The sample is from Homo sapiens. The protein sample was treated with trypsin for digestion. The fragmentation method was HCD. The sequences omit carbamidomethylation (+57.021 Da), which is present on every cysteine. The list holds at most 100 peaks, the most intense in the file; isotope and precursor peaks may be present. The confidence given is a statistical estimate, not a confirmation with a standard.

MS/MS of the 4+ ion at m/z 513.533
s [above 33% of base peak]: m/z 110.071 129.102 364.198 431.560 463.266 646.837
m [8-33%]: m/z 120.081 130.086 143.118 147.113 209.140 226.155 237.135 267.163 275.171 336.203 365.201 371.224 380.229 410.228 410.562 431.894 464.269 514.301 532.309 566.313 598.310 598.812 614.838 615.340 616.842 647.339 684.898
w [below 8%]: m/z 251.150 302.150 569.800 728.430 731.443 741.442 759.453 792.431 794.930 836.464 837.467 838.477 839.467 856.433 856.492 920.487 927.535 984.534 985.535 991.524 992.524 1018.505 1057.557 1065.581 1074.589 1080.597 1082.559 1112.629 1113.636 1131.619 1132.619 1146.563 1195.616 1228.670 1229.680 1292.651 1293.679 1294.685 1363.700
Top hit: [Acetyl]-ALHVPKAPGFAQM[Oxidation]LKEGAK
Conf.: confident
Molecular formula: C93H151N25O25S
Share of listed intensity explained: 83%
Bonds covered: 12 of 18
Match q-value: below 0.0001
Order not shown by the fragments: A1-H3, P5-K6, M13-L14, K15-E16, G17-A18
Peak assignments:
ion	m/z
y1	147.113
y3	275.171
y5	532.309
y7	792.431
y8	920.487
y9	991.524
y10²⁺	569.800
y11	1195.616
y11²⁺	598.310
y12²⁺	646.837
y12³⁺	431.560
y13	1363.700
y15²⁺	794.930
b3	364.198
b4	463.266
b7	759.453
b7²⁺	380.229
y1-H2O	129.102
y1-NH3	130.086
y7-CH4SO	728.430
y8-CH4SO	856.492
y10-CH4SO	1074.589
y11-CH4SO	1131.619
y11-CH4SO²⁺	566.313
y12-CH4SO	1228.670
y12-CH4SO²⁺	614.838
b7-H2O	741.442
b7-H2O²⁺	371.224
a3	336.203
internal-HV-CO	209.140
internal-PK	226.155
internal-HV	237.135
internal-LH	251.150
internal-PGF	302.150
immonium H	110.071
immonium F	120.081
b3 isotope	365.201
y12³⁺ isotope	431.894
b4 isotope	464.269
y11²⁺ isotope	598.812
y12-CH4SO²⁺ isotope	615.340
y12²⁺ isotope	647.339
y9 isotope	992.524
y11-CH4SO isotope	1132.619
y12-CH4SO isotope	1229.680